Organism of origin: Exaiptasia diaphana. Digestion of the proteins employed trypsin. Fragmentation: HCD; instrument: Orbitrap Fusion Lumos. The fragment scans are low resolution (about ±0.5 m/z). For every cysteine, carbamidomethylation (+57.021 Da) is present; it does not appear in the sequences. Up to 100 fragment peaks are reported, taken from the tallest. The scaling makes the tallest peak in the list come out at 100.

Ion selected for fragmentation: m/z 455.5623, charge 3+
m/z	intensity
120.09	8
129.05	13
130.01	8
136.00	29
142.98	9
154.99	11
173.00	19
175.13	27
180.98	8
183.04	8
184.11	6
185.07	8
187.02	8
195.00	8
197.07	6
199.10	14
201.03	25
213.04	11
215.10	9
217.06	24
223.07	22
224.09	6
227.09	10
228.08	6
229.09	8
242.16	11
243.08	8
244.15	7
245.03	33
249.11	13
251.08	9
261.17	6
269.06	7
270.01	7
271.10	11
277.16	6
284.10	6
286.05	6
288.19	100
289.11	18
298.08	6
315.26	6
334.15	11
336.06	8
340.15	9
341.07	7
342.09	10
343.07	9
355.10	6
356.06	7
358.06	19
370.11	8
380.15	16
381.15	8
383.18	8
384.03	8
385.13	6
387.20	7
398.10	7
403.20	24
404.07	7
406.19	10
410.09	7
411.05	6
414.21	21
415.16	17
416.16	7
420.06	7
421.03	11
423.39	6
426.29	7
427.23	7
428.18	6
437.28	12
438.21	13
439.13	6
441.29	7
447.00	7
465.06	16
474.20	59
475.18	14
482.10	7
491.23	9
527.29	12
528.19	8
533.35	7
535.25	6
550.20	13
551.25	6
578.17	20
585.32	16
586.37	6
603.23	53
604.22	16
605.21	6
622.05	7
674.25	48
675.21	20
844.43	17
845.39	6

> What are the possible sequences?
DEIYGIAEADLR [0.99]

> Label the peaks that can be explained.
y1 at 175.13, y2 at 288.19, y3 at 403.20, y4 at 474.20, y5 at 603.23, y6 at 674.25, y8 at 844.43, b2 at 245.03, b3 at 358.06, b5 at 578.17, y2-NH3 at 271.10, b8-H2O++ at 437.28, a2 at 217.06, a5 at 550.20, Imm-Y at 136.00, y3 M+1 at 404.07, y4 M+1 at 475.18, y5 M+1 at 604.22, y6 M+1 at 675.21, y8 M+1 at 845.39

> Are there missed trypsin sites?
There are none.